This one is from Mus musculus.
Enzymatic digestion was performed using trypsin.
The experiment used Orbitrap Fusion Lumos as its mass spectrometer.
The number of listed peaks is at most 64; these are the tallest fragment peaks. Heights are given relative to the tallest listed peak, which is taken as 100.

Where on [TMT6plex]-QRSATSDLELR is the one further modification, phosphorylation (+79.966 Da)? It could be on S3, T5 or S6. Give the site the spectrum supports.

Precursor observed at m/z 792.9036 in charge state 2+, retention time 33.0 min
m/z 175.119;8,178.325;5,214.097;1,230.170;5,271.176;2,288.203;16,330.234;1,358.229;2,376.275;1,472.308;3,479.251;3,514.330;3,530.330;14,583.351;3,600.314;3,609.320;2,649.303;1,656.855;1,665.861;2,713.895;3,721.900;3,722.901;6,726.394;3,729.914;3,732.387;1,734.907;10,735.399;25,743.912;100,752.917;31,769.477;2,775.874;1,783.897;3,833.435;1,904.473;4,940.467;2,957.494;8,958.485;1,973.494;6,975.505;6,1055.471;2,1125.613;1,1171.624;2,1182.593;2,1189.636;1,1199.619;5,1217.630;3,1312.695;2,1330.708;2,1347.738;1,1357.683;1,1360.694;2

What is seen for y7+ at 833.435 and y8+ at 904.473 fits S3 and does not fit T5. Supporting ion data: y6+ at 732.387, y7+ at 833.435 and y8+ at 904.473. Fit: S3, not S6. The peptide is [TMT6plex]-QRS[Phospho]ATSDLELR, with the modification on S3.

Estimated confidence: 99%
Assigned peaks: y1+ = 175.119; y2+ = 288.203; y4+ = 530.330; y6+ = 732.387; y7+ = 833.435; y8+ = 904.473; b1+ = 358.229; b2+ = 514.330; b7+ = 1055.471; b9++ = 649.303; y2-NH3+ = 271.176; y9-H3PO4+ = 973.494; b3-H3PO4+ = 583.351; b7-H3PO4+ = 957.494; b7-H3PO4++ = 479.251; b9-H3PO4+ = 1199.619; b9-H3PO4++ = 600.314; b10-H3PO4+ = 1312.695; b10-H3PO4++ = 656.855; a1+ = 330.234; prec-H3PO4++ = 743.912; prec-H2O++ = 783.897; intact tag = 230.170